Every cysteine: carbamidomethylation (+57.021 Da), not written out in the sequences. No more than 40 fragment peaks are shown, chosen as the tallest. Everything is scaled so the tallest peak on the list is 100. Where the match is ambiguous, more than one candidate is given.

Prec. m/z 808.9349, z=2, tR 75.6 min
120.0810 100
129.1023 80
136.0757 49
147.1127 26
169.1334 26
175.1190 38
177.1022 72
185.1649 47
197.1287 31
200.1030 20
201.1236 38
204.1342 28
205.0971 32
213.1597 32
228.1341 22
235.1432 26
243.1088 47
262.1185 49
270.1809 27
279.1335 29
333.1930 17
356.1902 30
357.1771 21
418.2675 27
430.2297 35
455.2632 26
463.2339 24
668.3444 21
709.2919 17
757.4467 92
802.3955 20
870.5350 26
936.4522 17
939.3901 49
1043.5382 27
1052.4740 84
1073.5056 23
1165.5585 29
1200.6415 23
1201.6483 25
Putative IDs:
  GVLM[Oxidation]DSQLPLETLGK 99%
Calculated mass: 1615.8491 Da | Backbone bonds with an ion: 7 of 14 | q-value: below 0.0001 | Protein's organism: Nasonia vitripennis | Observed mass: 1615.855 Da
Ion assignments:
- y(1) +K, 147.1127
- y(2) +G, 204.1342
- y(4) +TL, 418.2675
- y(7) +PLE, 757.4467
- y(8) +L, 870.5350
- y(11) +DSQ, 1200.6415
- b(3) +GVL, 270.1809
- a(2), 129.1023
- y(11)+i, 1201.6483

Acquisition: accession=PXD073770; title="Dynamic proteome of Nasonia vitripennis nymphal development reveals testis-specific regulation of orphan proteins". Material from Nasonia vitripennis was analysed. Peptides were produced with trypsin as the protease. Recorded on Q Exactive HF.